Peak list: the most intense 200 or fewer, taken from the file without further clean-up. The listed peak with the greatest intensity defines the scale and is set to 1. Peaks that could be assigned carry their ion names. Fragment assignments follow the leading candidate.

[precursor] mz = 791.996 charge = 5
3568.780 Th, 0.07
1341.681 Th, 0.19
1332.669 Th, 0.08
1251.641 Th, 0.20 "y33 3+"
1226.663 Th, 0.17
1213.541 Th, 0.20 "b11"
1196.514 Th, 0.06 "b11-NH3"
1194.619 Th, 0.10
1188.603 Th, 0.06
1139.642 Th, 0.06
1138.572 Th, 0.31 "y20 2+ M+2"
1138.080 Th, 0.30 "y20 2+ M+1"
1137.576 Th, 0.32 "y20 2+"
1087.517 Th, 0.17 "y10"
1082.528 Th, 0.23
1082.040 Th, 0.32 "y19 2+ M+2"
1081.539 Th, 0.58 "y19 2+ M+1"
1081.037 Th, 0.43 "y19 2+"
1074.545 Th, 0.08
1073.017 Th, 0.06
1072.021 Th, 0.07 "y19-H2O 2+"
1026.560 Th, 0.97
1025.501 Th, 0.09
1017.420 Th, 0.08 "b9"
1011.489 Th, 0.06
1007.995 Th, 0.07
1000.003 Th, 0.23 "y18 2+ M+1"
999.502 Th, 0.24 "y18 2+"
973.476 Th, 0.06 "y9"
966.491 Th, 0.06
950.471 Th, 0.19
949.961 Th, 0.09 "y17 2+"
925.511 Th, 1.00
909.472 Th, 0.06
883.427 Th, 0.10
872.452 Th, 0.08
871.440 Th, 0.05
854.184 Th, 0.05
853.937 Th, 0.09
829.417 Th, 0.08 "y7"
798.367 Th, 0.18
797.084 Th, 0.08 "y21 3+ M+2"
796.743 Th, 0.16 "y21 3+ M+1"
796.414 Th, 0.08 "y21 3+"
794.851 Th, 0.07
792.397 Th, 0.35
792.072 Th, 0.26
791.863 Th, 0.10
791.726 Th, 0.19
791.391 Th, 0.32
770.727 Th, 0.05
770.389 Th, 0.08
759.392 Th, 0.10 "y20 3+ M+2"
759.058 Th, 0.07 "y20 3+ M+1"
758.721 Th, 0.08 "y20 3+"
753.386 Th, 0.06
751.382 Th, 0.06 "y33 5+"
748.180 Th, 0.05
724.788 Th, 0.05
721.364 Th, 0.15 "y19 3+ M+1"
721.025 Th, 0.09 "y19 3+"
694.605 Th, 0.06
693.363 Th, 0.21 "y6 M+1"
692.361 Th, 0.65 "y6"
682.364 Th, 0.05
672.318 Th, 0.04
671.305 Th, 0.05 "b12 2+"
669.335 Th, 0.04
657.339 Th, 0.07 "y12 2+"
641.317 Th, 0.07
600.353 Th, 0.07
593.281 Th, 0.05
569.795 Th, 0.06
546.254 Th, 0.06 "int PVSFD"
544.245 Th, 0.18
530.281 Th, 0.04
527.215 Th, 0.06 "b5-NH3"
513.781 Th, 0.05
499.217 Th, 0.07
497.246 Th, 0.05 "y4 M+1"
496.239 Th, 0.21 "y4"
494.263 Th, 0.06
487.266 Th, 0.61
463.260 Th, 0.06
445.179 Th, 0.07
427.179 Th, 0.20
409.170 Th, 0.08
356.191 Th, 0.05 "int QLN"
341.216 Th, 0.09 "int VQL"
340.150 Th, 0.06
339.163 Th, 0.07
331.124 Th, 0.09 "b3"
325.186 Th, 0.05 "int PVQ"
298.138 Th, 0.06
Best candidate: SDQNVDSRDPVQLNLLYVQARDDILNGSHPVSFDK via the M+1 peak
Posterior probability: 0.65
Alternatives: SDQNVDSRDPVQLN(+0.98)LLYVQARDDILNGSHPVSFDK (0.25)
Deamidation and a 13C precursor both add about 1 Da.
Neutral mass: 3954.944 Da (M+1 peak)

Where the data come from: Sample source (organism): Homo sapiens. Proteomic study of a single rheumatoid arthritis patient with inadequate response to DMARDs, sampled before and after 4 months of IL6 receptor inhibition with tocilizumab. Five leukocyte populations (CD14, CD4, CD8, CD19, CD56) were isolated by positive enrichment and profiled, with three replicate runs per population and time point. Sample conditions: clinical group: rheumatoid arthritis; material: CD8+ T cells; method: LC-MS/MS Q Exactive. Ion dissociation was performed by HCD.